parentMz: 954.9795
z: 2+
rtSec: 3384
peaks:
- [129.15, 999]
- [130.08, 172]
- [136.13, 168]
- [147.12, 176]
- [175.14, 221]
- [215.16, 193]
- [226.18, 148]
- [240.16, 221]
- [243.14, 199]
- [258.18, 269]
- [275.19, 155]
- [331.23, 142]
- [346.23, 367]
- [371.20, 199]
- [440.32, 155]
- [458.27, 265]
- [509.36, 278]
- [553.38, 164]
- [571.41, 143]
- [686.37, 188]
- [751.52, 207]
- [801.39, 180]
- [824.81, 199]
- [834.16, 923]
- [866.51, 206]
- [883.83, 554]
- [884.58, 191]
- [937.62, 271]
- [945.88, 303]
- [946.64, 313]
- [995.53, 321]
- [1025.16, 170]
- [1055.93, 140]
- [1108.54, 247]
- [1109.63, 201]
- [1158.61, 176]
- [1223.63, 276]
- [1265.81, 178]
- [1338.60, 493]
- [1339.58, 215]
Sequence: LEKSIDDLEDELYAQK
Confidence in the match: confident
Chemical formula: C83H133N19O32
Share of listed intensity explained: 72%
Bond coverage: 13 of 15
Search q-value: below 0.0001
Source protein: Tropomyosin alpha-1 chain (Tpm1, P58771)
Location: 249-264
Species: Mus musculus
Order not shown by the fragments: L1-E2, E11-L12
Annotated peaks:
- 129.15: y1-H2O
- 834.16: y14^2
- 1338.60: y11
- 346.23: y3
- 995.53: y8
- 945.88: precursor-H2O^2
- 509.36: y4
- 1223.63: y10
- 258.18: y2-NH3
- 458.27: b4
- 1108.54: y9
- 1339.58: y11 M+1
- 751.52: y6
- 866.51: y7
- 1109.63: y9 M+1
- 371.20: b3
- 243.14: b2
- 215.16: a2
- 686.37: b6
- 801.39: b7
- 1158.61: b10
- 147.12: y1
- 136.13: imm(Y)
- 553.38: b5-H2O
- 275.19: y2
- 440.32: b4-H2O
- 571.41: b5

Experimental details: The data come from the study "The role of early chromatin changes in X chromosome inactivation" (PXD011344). Species of origin: Mus musculus. Conditions of this sample: strain: TX1072 female embryonic stem cell line or derived clone; material: embryonic stem cell nuclear extract; extract: anti-FLAG immunoprecipitation, on-bead digest. Digestion enzyme: trypsin. Data were collected with HCD fragmentation on Orbitrap Fusion. The fragment scans are low resolution (about ±0.5 m/z).